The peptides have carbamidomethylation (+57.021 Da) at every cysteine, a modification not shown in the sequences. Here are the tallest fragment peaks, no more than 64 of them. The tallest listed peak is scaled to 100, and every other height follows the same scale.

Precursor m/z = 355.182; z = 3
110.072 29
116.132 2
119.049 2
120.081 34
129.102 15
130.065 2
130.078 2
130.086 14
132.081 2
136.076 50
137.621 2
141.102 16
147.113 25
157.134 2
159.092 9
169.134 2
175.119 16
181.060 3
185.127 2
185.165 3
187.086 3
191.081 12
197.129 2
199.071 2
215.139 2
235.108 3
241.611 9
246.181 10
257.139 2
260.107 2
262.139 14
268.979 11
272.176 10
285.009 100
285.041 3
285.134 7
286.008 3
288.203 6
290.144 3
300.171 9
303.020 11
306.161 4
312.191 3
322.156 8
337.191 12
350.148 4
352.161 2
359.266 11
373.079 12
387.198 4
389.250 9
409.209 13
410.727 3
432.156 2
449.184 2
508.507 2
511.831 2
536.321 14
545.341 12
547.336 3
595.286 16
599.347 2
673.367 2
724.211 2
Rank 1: QDFHFTLR
Match confidence: confident, 99%
Modified residues: none
Theoretical neutral mass: 1062.5247 Da
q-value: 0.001
Species: Homo sapiens
Labelled peaks:
ion	m/z
y(1)	175.12
y(2)	288.20
y(3)	389.25
y(4)	536.32
y(5)	673.37
y(5)++	337.19
y(6)++	410.73
Imm-H	110.07
Imm-F	120.08

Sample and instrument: Sample: Homo sapiens. Recorded for this sample: material: tumor tissue; clinical group: adamantinomatous craniopharyngioma. Proteins were subjected to digestion with trypsin. The fragmentation method was HCD, and the measurements were made on Q Exactive Plus.